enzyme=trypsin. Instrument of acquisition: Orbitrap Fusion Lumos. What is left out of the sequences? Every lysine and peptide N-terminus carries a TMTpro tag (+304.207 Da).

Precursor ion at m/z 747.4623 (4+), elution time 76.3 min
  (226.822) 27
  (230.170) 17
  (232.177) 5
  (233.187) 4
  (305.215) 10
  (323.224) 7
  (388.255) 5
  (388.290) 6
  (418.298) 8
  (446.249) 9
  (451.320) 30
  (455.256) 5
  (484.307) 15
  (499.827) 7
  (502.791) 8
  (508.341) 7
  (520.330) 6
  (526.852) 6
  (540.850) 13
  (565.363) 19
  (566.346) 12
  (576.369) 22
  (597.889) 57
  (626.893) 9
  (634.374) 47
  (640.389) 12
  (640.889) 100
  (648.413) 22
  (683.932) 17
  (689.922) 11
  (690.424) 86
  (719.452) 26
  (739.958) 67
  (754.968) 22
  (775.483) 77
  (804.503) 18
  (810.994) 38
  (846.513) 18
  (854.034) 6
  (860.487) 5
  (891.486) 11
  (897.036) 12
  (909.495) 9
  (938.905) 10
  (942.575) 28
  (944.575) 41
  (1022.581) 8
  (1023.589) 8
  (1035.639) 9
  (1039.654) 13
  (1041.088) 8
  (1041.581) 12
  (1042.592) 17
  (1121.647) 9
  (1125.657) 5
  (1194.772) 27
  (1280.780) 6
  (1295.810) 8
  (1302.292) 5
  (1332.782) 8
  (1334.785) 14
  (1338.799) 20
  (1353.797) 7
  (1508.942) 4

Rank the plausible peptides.
TKELAEVVAAATPVKDK (prob. 99%)

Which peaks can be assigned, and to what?
305.22 whole tag | 451.32 y1 | 484.31 b3++ | 499.83 y3++ | 540.85 b4++ | 566.35 y2 | 576.37 b5++ | 597.89 y5++ | 640.89 b6++ | 648.41 y6++ | 683.93 y7++ | 690.42 b7++ | 719.45 y8++ | 739.96 b8++ | 754.97 y9++ | 775.48 b9++ | 804.50 y10++ | 810.99 b10++ | 846.51 b11++ | 854.03 y11++ | 897.04 b12++ | 1194.77 y5 | 1280.78 b6 | 1295.81 y6 | 1508.94 y9
Likely interfering peptide: SIGPYSLVSQQPLGGK (3+, m/z 747.10): 508.34 y2 | 565.36 y3 | 909.50 b6 | 1022.58 b7 | 1121.65 b8